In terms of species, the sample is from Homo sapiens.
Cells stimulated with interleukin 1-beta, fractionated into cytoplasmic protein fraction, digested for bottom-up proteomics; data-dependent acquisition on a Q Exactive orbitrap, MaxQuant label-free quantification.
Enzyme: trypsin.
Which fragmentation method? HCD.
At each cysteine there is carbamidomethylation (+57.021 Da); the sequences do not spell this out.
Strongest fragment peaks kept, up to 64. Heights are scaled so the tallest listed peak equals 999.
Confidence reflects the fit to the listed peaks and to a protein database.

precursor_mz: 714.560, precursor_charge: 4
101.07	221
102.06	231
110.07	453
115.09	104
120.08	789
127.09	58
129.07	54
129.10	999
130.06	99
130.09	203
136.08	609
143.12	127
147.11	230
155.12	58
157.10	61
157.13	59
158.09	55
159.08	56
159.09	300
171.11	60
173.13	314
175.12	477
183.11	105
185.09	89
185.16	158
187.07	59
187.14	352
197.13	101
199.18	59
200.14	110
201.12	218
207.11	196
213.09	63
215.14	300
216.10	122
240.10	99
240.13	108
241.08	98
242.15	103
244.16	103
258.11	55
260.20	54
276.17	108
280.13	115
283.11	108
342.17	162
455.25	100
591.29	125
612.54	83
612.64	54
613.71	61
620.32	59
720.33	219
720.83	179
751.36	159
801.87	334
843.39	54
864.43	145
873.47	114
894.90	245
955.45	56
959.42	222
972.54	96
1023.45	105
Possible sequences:
1. M(ox)YQEEIQEWYEEHAREQEQQR 90%
Bonds covered: 7 of 20; Protein's organism: Homo sapiens; Order not shown by the fragments: M1-I6, H13-Q20
Annotation:
* 101.07 = immonium Q
* 102.06 = immonium E
* 110.07 = immonium H
* 136.08 = immonium Y
* 158.09 = y1-NH3
* 159.09 = immonium W
* 175.12 = y1
* 283.11 = a2
* 591.29 = y9++
* 720.33 = y11++
* 801.87 = y12++
* 894.90 = y13++
* 959.42 = y14++
* 1023.45 = y15++